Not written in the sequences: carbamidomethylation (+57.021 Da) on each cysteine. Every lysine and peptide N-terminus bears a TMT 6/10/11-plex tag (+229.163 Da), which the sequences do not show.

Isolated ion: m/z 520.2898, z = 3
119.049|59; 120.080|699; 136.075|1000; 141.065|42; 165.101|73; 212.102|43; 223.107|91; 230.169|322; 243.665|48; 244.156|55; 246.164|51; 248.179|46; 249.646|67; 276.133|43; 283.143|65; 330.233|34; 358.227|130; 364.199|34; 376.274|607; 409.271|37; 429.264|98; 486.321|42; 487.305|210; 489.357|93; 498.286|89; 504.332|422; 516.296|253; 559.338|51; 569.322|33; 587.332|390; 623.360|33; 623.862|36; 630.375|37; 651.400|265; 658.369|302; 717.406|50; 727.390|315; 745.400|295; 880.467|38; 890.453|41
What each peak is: {"imm(Y)": 136.075, "imm(F)": 120.080, "y1": 376.274, "y2": 504.332, "b4": 587.332, "tag ion": 230.169, "b6-H2O": 727.390, "b5": 658.369, "b6": 745.400, "y3": 651.400, "b3": 516.296, "y2-NH3": 487.305, "b1": 358.227, "b2": 429.264, "b3-H2O": 498.286, "y2-NH3 2+": 244.156, "a4": 559.338, "a6": 717.406, "int. FQ": 276.133, "y2-H2O": 486.321, "b7-H2O": 890.453, "a5": 630.375, "a1": 330.233, "b4-H2O": 569.322}
Possible identities:
* QASAASYFQK - confident
Precursor error: -5.2 ppm
Share of listed intensity explained: 87%
Bonds covered: 9 of 9
From protein: WD repeat and HMG-box DNA-binding protein 1 (Wdhd1, P59328)
Residues: 963-972
Observed mass: 1557.848 Da
Residues the ladder does not order: none

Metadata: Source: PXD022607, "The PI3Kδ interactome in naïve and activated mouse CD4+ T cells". This one is from Mus musculus. Conditions of this sample: material: CD4+ T cell blasts; extract: streptavidin affinity purification; mixed: p110δ-AviTag vs control pull-down, unstimulated vs TCR-stimulated. The peptides result from digestion with trypsin. Acquisition details: instrument Q Exactive Plus, fragmentation HCD.